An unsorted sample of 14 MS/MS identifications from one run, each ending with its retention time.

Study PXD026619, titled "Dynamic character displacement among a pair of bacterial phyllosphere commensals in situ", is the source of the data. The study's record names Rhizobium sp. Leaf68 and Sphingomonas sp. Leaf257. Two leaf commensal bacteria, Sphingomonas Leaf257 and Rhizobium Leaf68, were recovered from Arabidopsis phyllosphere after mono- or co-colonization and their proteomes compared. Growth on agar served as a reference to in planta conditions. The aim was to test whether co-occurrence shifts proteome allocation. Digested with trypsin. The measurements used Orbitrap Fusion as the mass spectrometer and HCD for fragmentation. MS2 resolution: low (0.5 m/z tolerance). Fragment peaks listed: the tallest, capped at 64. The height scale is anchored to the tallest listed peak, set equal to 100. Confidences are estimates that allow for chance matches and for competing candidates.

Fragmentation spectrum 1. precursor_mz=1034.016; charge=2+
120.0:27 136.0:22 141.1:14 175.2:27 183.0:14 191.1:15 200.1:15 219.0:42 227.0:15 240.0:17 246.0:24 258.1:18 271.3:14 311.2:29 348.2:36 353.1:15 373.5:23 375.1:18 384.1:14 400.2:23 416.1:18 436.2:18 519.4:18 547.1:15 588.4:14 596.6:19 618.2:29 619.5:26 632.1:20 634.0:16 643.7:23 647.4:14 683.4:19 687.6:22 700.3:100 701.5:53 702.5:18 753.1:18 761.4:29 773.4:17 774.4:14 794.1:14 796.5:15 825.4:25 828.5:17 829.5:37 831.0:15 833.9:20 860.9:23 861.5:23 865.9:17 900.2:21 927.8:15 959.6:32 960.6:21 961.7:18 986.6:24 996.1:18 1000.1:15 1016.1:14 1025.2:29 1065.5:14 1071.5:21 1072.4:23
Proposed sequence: AFEAQAVDYLMKPVEEAR (firm, 99%)
Fragment annotation: 175.2: y1; 246.0: y2; 375.1: y3; 700.3: y6; 828.5: y7; 959.6: y8; 1072.4: y9; 219.0: b2; 348.2: b3; 547.1: b5; 618.2: b6; 191.1: a2; 1025.2: precursor-H2O^2; 120.0: imm F; 136.0: imm Y; 701.5: y6+i; 960.6: y8+i
Retention time: 86.9 min

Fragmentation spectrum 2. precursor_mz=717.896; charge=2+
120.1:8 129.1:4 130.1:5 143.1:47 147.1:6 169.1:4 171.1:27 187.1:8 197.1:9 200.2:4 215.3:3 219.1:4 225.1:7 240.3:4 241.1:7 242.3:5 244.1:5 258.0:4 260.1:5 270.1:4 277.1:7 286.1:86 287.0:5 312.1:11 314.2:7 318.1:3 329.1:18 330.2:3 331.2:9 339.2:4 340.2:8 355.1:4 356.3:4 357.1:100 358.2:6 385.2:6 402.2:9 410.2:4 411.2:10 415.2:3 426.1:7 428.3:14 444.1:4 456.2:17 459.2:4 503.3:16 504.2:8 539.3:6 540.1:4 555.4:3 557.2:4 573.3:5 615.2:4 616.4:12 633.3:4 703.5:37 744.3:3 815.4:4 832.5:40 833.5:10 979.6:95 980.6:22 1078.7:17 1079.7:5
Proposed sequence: AVDAVFESITAALK (firm, 99%)
Fragment annotation: 147.1: y1; 260.1: y2; 331.2: y3; 402.2: y4; 503.3: y5; 616.4: y6; 703.5: y7; 832.5: y8; 979.6: y9; 1078.7: y10; 171.1: b2; 286.1: b3; 357.1: b4; 456.2: b5; 129.1: y1-H2O; 130.1: y1-NH3; 314.2: y3-NH3; 385.2: y4-NH3; 815.4: y8-NH3; 339.2: b4-H2O; 143.1: a2; 329.1: a4; 428.3: a5; 120.1: imm F; 358.2: b4+i; 833.5: y8+i; 980.6: y9+i; 1079.7: y10+i
Retention time: 103.3 min

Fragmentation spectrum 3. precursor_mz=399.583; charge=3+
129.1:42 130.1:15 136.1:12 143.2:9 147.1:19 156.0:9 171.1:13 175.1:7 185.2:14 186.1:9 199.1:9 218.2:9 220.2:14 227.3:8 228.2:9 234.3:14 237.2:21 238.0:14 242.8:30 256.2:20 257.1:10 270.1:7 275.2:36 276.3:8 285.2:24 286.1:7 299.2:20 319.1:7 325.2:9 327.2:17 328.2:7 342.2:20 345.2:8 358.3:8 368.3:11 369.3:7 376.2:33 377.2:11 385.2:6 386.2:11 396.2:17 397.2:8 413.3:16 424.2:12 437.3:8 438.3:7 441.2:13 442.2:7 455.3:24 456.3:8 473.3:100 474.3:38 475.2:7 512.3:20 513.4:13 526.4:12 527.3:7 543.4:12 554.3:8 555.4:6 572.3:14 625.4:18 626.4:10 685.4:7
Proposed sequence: VKNAVIVPTGAK (firm, 99%)
Fragment annotation: 147.1: y1; 218.2: y2; 275.2: y3; 376.2: y4; 473.3: y5; 572.3: y6; 685.4: y7; 228.2: b2; 342.2: b3; 413.3: b4; 512.3: b5; 625.4: b6; 129.1: y1-H2O; 358.3: y4-H2O; 455.3: y5-H2O; 325.2: b3-NH3; 396.2: b4-NH3; 385.2: a4; 377.2: y4+i; 474.3: y5+i
Retention time: 28.4 min

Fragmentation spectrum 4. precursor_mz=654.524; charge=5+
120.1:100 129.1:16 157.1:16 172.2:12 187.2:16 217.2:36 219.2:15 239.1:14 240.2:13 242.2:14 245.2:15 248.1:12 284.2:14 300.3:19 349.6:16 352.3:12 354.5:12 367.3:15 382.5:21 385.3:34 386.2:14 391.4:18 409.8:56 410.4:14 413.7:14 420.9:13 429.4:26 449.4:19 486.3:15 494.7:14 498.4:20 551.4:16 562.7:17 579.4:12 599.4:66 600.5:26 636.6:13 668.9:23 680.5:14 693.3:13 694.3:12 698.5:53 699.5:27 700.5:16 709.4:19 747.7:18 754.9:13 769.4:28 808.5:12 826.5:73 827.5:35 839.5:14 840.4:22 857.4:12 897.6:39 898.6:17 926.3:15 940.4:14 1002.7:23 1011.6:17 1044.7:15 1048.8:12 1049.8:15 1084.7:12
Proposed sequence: QKEPGEGMMLADMEEVHQALFAGAVTLHTK (firm, 99%)
Fragment annotation: 248.1: y2; 385.3: y3; 498.4: y4; 599.4: y5; 300.3: y5^2; 698.5: y6; 769.4: y7; 826.5: y8; 897.6: y9; 449.4: y9^2; 1044.7: y10; 579.4: y11^2; 747.7: y14^2; 926.3: y17^2; 1084.7: y20^2; 242.2: b4^2; 857.4: b8; 429.4: b8^2; 551.4: b10^2; 367.3: y3-H2O; 680.5: y6-H2O; 808.5: y8-H2O; 709.4: b7-NH3; 840.4: b8-NH3; 129.1: y1-H2O or b2^2; 120.1: imm F; 600.5: y5+i; 699.5: y6+i; 827.5: y8+i; 898.6: y9+i
Retention time: 102.1 min

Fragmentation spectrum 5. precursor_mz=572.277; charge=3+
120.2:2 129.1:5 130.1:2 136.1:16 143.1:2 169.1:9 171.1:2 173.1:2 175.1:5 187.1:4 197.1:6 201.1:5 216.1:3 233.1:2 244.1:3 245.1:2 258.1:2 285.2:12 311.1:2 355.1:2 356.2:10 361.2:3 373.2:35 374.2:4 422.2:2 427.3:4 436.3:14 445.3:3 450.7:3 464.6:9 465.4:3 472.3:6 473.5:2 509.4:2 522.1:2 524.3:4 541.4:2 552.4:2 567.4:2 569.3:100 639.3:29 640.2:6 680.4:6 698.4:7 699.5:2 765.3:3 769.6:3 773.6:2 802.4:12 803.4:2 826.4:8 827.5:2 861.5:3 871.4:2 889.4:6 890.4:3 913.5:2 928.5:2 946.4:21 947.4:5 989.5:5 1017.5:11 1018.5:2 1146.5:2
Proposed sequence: RGFYDYSGAEPVPTR (firm, 99%)
Fragment annotation: 175.1: y1; 373.2: y3; 187.1: y3^2; 472.3: y4; 569.3: y5; 285.2: y5^2; 698.4: y6; 826.4: y8; 913.5: y9; 361.2: b3; 524.3: b4; 639.3: b5; 802.4: b6; 889.4: b7; 445.3: b7^2; 946.4: b8; 1017.5: b9; 509.4: b9^2; 356.2: y3-NH3; 680.4: y6-H2O; 197.1: b2-NH3; 871.4: b7-H2O; 436.3: b7-H2O^2; 464.6: b8-H2O^2; 129.1: a1; 136.1: imm Y; 374.2: y3+i; 640.2: b5+i; 699.5: y6+i; 803.4: b6+i; 827.5: y8+i; 890.4: b7+i; 947.4: b8+i; 1018.5: b9+i
Retention time: 48.8 min

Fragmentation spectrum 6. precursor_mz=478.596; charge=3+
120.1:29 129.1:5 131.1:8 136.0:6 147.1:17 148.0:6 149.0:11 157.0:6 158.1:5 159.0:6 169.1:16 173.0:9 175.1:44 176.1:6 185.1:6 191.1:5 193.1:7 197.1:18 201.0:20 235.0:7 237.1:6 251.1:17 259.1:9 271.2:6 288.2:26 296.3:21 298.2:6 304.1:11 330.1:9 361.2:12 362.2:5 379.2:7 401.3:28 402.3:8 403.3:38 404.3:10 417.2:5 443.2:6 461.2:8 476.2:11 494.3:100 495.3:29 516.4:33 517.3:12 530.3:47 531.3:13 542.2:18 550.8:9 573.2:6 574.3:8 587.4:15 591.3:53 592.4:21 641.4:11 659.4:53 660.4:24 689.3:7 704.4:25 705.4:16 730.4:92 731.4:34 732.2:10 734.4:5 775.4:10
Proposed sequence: HLQDPLAEEILR (firm, 99%)
Fragment annotation: 175.1: y1; 288.2: y2; 401.3: y3; 530.3: y4; 659.4: y5; 730.4: y6; 251.1: b2; 379.2: b3; 494.3: b4; 591.3: b5; 296.3: b5^2; 704.4: b6; 775.4: b7; 271.2: y2-NH3; 361.2: b3-H2O; 476.2: b4-H2O; 402.3: y3+i; 495.3: b4+i; 531.3: y4+i; 660.4: y5+i; 731.4: y6+i
Retention time: 70.3 min

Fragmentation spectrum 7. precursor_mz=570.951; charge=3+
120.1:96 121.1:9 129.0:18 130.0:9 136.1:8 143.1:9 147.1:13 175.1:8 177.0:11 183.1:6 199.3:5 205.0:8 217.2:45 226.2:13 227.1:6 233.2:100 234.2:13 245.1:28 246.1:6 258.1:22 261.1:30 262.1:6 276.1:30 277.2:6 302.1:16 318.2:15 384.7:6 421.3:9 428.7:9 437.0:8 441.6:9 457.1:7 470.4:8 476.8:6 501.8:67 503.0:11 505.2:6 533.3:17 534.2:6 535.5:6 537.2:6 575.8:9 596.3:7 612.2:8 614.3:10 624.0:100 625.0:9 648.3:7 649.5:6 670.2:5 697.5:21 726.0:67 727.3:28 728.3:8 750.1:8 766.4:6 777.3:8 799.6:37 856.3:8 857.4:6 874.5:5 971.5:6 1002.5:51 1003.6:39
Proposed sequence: LFGFPFPKEDAADEK (firm, 99%)
Fragment annotation: 147.1: y1; 276.1: y2; 533.3: y5; 648.3: y6; 777.3: y7; 1002.5: y9; 501.8: y9^2; 624.0: y11^2; 697.5: y12^2; 726.0: y13^2; 799.6: y14^2; 261.1: b2; 318.2: b3; 129.0: y1-H2O; 233.2: a2; 120.1: imm F; 534.2: y5+i; 1003.6: y9+i
Retention time: 86.3 min

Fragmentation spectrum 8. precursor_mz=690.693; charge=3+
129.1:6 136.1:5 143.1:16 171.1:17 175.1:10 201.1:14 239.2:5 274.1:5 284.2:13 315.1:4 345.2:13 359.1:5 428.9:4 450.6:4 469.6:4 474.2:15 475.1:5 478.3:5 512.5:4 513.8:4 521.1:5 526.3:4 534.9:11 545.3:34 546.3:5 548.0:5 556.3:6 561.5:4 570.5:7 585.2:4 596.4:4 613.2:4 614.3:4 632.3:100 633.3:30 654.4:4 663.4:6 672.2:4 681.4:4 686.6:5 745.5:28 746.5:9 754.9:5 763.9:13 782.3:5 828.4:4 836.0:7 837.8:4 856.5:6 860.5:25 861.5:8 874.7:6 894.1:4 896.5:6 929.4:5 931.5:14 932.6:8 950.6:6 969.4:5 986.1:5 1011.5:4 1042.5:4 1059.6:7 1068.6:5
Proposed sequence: VAILFHSDQGAADISAEAVR (firm, 99%)
Fragment annotation: 175.1: y1; 274.1: y2; 345.2: y3; 474.2: y4; 545.3: y5; 632.3: y6; 745.5: y7; 860.5: y8; 931.5: y9; 1059.6: y11; 894.1: y17^2; 950.6: y18^2; 986.1: y19^2; 171.1: b2; 284.2: b3; 681.4: b6; 1011.5: b9; 1068.6: b10; 534.9: b10^2; 570.5: b11^2; 143.1: a2; 475.1: y4+i; 546.3: y5+i; 633.3: y6+i; 746.5: y7+i; 861.5: y8+i; 932.6: y9+i
Retention time: 67.6 min

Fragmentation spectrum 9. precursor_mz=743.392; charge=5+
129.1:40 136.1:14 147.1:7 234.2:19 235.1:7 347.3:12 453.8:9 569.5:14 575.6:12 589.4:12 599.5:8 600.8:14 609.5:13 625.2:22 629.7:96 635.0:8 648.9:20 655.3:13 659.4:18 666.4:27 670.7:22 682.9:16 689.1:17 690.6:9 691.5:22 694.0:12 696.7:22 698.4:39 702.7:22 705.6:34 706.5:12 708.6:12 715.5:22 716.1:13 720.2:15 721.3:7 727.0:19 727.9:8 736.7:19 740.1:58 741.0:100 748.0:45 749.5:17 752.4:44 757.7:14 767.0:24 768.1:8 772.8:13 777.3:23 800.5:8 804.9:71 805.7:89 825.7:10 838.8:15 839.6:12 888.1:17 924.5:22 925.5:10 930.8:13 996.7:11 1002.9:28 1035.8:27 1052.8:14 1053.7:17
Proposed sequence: GVARDEVERGQVLAKPGSITPHTDFQSEVYVLSK (firm, 99%)
Fragment annotation: 147.1: y1; 234.2: y2; 347.3: y3; 609.5: y5; 924.5: y8; 825.7: y14^2; 702.7: y19^3; 599.5: b11^2; 705.6: b13^2; 741.0: b14^2; 804.9: b15^2; 655.3: b19^3; 767.0: b22^3; 129.1: a2 or y1-H2O; 708.6: y6 or y12^2; 740.1: precursor-H2O^5; 136.1: imm Y
Retention time: 67.4 min

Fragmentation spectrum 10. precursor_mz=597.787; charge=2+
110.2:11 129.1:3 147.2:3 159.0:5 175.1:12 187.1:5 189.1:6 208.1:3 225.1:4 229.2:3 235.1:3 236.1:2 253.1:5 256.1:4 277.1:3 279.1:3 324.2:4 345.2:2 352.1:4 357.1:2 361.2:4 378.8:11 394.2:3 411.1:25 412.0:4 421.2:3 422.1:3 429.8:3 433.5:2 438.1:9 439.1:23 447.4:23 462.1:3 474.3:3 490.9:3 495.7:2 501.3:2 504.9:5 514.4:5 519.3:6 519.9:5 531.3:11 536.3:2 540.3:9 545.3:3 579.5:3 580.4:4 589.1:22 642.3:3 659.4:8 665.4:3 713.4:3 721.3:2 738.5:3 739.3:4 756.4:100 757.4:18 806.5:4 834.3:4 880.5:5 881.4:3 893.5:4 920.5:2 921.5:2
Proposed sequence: DADHPQGLWR (firm, 99%)
Fragment annotation: 175.1: y1; 361.2: y2; 474.3: y3; 531.3: y4; 659.4: y5; 756.4: y6; 378.8: y6^2; 893.5: y7; 447.4: y7^2; 540.3: y9^2; 187.1: b2; 439.1: b4; 536.3: b5; 721.3: b7; 834.3: b8; 642.3: y5-NH3; 421.2: b4-H2O; 411.1: a4; 589.1: precursor-H2O^2; 110.2: imm H; 757.4: y6+i
Retention time: 37.4 min

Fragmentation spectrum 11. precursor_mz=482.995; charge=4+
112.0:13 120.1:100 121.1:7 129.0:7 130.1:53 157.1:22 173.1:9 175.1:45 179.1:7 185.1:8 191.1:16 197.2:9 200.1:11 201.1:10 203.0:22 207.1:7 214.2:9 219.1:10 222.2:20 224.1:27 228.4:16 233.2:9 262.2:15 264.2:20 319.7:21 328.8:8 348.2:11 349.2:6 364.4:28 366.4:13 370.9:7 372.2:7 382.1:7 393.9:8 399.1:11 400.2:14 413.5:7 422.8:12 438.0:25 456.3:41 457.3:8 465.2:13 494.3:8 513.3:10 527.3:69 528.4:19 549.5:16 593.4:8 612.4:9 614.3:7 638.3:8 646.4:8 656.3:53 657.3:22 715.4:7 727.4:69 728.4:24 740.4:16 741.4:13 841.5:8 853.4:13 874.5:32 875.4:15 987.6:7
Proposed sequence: TTFDHLVQIFAEAGHSR (firm, 99%)
Fragment annotation: 262.2: y2; 399.1: y3; 200.1: y3^2; 456.3: y4; 527.3: y5; 264.2: y5^2; 656.3: y6; 328.8: y6^2; 727.4: y7; 364.4: y7^2; 874.5: y8; 438.0: y8^2; 987.6: y9; 494.3: y9^2; 203.0: b2; 465.2: b4; 715.4: b6; 157.1: y1-H2O; 382.1: y3-NH3; 638.3: y6-H2O; 549.5: y10-H2O^2; 185.1: b2-H2O; 175.1: y1 or a2; 120.1: imm F; 457.3: y4+i; 657.3: y6+i; 728.4: y7+i; 875.4: y8+i
Retention time: 93.1 min

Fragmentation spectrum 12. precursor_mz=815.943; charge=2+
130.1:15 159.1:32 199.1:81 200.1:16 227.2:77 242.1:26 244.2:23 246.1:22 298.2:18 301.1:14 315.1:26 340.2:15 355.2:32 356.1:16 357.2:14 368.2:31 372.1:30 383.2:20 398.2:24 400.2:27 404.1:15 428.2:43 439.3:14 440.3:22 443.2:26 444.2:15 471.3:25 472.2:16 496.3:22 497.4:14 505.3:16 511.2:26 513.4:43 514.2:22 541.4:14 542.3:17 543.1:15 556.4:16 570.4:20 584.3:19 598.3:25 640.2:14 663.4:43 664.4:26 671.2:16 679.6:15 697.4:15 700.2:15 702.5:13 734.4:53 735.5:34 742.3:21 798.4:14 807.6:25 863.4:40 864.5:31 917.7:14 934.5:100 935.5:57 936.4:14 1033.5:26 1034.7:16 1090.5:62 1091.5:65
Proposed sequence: LLAGWGVAEAGTTGTVK (firm, 99%)
Fragment annotation: 246.1: y2; 404.1: y4; 505.3: y5; 663.4: y7; 734.4: y8; 368.2: y8^2; 863.4: y9; 934.5: y10; 1033.5: y11; 1090.5: y12; 227.2: b2; 298.2: b3; 355.2: b4; 541.4: b5; 598.3: b6; 697.4: b7; 130.1: y1-NH3; 199.1: a2; 570.4: a6; 159.1: imm W; 935.5: y10+i; 1034.7: y11+i
Retention time: 70.7 min

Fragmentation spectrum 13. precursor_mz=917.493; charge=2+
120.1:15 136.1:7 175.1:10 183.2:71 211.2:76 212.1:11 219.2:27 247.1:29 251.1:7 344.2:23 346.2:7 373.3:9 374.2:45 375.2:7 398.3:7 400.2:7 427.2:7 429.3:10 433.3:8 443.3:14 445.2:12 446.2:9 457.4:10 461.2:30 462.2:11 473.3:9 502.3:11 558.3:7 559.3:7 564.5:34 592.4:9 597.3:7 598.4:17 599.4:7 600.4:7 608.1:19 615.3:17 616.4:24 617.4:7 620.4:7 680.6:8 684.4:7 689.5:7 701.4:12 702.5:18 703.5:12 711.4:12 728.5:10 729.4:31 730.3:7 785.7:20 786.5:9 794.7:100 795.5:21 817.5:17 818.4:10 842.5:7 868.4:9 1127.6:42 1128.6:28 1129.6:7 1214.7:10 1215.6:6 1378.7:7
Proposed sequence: VFPLYSPNVDSIEVVR (firm, 99%)
Fragment annotation: 175.1: y1; 373.3: y3; 502.3: y4; 615.3: y5; 702.5: y6; 817.5: y7; 1127.6: y10; 564.5: y10^2; 1214.7: y11; 608.1: y11^2; 794.7: y14^2; 247.1: b2; 344.2: b3; 457.4: b4; 620.4: b5; 597.3: y5-H2O; 598.4: y5-NH3; 684.4: y6-H2O; 219.2: a2; 429.3: a4; 592.4: a5; 120.1: imm F; 136.1: imm Y; 599.4: y5-NH3+i; 818.4: y7+i; 1128.6: y10+i; 1215.6: y11+i
Retention time: 93.0 min

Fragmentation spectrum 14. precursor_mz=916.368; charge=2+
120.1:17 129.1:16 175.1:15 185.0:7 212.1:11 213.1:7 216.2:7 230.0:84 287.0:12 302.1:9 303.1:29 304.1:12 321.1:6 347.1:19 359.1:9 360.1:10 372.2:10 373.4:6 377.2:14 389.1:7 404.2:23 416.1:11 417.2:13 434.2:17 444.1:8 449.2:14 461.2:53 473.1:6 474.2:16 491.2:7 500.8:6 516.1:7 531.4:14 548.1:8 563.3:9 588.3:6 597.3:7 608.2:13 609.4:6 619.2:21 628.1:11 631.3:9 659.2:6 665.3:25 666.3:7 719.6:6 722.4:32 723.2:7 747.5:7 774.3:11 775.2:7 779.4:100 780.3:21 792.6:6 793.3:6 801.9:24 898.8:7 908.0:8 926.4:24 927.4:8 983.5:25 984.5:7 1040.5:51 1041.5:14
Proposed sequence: DNFGGGDEGGFGGGFGGGDR (firm, 99%)
Fragment annotation: 175.1: y1; 347.1: y3; 404.2: y4; 461.2: y5; 608.2: y6; 665.3: y7; 722.4: y8; 779.4: y9; 926.4: y10; 983.5: y11; 1040.5: y12; 801.9: y18^2; 230.0: b2; 377.2: b3; 434.2: b4; 491.2: b5; 548.1: b6; 444.1: y5-NH3; 212.1: b2-H2O; 359.1: b3-H2O; 360.1: b3-NH3; 416.1: b4-H2O; 417.2: b4-NH3; 473.1: b5-H2O; 474.2: b5-NH3; 774.3: b8-H2O; 120.1: imm F; 609.4: y6+i; 666.3: y7+i; 723.2: y8+i; 780.3: y9+i; 927.4: y10+i; 984.5: y11+i; 1041.5: y12+i
Retention time: 57.0 min